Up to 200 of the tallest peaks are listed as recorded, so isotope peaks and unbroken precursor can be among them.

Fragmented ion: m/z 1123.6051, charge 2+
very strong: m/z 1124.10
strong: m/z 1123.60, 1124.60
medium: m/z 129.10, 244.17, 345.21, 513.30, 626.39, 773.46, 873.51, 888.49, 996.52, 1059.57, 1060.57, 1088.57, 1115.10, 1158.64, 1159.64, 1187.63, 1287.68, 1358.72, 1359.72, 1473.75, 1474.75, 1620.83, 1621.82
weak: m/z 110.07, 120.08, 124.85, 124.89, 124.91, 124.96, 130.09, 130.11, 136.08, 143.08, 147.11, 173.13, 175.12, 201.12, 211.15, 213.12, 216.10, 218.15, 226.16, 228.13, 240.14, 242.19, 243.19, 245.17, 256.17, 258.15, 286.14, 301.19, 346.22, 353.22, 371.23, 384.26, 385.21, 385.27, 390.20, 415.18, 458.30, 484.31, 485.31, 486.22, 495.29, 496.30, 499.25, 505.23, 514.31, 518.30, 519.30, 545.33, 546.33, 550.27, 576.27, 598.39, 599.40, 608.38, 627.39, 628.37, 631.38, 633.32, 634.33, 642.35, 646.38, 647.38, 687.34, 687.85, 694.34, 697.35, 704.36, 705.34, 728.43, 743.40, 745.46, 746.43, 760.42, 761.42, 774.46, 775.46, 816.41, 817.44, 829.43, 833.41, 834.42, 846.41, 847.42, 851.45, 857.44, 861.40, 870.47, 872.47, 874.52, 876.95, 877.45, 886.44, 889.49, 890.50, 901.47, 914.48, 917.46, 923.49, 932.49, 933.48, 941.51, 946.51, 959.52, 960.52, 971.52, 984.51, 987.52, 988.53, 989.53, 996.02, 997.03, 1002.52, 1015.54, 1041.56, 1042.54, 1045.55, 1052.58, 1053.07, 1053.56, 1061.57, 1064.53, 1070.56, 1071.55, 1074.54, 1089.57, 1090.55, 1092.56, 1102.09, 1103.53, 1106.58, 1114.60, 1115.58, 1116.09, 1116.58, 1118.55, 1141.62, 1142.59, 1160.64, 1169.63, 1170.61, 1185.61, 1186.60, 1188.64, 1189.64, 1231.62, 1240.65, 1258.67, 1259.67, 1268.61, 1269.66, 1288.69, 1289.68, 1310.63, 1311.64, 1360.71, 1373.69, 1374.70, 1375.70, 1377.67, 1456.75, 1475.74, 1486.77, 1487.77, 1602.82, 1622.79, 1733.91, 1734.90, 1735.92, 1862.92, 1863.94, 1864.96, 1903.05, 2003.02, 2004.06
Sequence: AAIKELFDAEVADINTSITPK (confidence 99%)
Modified residues: none
Formula: C100H164N24O34
Monoisotopic mass: 2245.1842 Da
Explained intensity: 86%
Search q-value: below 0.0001
Taxon: Methanococcus maripaludis
Neutral mass: 2245.196 Da
Order not fixed by the main ion series: none
Interpreted peaks: y(1) at 147.11 | y(2) at 244.17 | y(3) at 345.21 | y(4) at 458.30 | y(5) at 545.33 | y(6) at 646.38 | y(7) at 760.42 | y(8) at 873.51 | y(9) at 988.53 | y(10) at 1059.57 | y(11) at 1158.64 | y(12) at 1287.68 | y(13) at 1358.72 | y(14) at 1473.75 | y(15) at 1620.83 | y(16) at 1733.91 | y(17) at 1862.92 | y(18)²⁺ at 996.02 | y(19)²⁺ at 1052.58 | b(2) at 143.08 | b(3) at 256.17 | b(4) at 384.26 | b(5) at 513.30 | b(6) at 626.39 | b(7) at 773.46 | b(8) at 888.49 | b(9) at 959.52 | b(10) at 1088.57 | b(11) at 1187.63 | b(12) at 1258.67 | b(13) at 1373.69 | b(14) at 1486.77 | b(16)²⁺ at 851.45 | b(19) at 2003.02 | y(1)-H2O at 129.10 | y(1)-NH3 at 130.09 | y(2)-H2O at 226.16 | y(6)-H2O at 628.37 | y(7)-NH3 at 743.40 | y(9)-NH3 at 971.52 | y(10)-H2O at 1041.56 | y(10)-NH3 at 1042.54 | y(11)-NH3 at 1141.62 | y(12)-H2O at 1269.66 | y(15)-H2O at 1602.82 | y(18)-NH3²⁺ at 987.52 | b(5)-H2O at 495.29 | b(6)-H2O at 608.38 | b(8)-H2O at 870.47 | b(9)-H2O at 941.51 | b(10)-H2O at 1070.56 | b(11)-H2O at 1169.63 | b(11)-NH3 at 1170.61 | b(12)-H2O at 1240.65 | b(17)-NH3²⁺ at 886.44 | a(5) at 485.31 | a(6) at 598.39 | a(7) at 745.46 | a(10) at 1060.57 | a(11) at 1159.64 | precursor-H2O²⁺ at 1114.60 | precursor-NH3²⁺ at 1115.10 | precursor²⁺ at 1123.60 | int(SI-CO) at 173.13 | int(SI) at 201.12 | int(NT) at 216.10 | int(IN) at 228.13 | int(KE-H2O) at 240.14 | int(IK) at 242.19 | int(KE) at 258.15 | int(VAD) at 286.14 | int(IKE-H2O) at 353.22 | int(IKE) at 371.23 | int(ELF) at 390.20 | int(DAEV) at 415.18 | int(IKEL) at 484.31 | int(ELFD) at 505.23 | int(KELF) at 518.30 | immonium F at 120.08 | y(1)-H2O+i at 130.11 | int(IK)+i at 243.19 | y(2)+i at 245.17 | y(3)+i at 346.22 | b(4)+i at 385.27 | b(5)-H2O+i at 496.30 | b(5)+i at 514.31 | int(KELF)+i at 519.30 | y(5)+i at 546.33 | b(6)+i at 627.39 | y(7)+i at 761.42 | b(7)+i at 774.46 | b(7)+2i at 775.46 | y(8)+i at 874.52 | b(8)+i at 889.49 | b(8)+2i at 890.50 | b(9)+i at 960.52 | y(9)+i at 989.53 | y(18)²⁺+i at 996.52 | y(18)²⁺+2i at 997.03 | a(10)+i at 1061.57 | b(10)-H2O+i at 1071.55 | b(10)+i at 1089.57 | precursor²⁺+i at 1124.10 | precursor²⁺+2i at 1124.60 | a(11)+i at 1160.64 | b(11)+i at 1188.64 | b(11)+2i at 1189.64 | b(12)+i at 1259.67 | y(12)+i at 1288.69 | y(12)+2i at 1289.68 | y(13)+i at 1359.72 | b(13)+i at 1374.70 | b(13)+2i at 1375.70 | y(14)+i at 1474.75 | b(14)+i at 1487.77 | y(16)+i at 1734.90 | y(16)+2i at 1735.92 | y(17)+i at 1863.94

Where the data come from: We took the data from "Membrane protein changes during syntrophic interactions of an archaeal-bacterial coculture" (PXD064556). The study's record names Nitratidesulfovibrio vulgaris str. Hildenborough and Methanococcus maripaludis S2. For digestion, trypsin was used. Mass spectrometer: Orbitrap Exploris 480. Fragmentation method: HCD.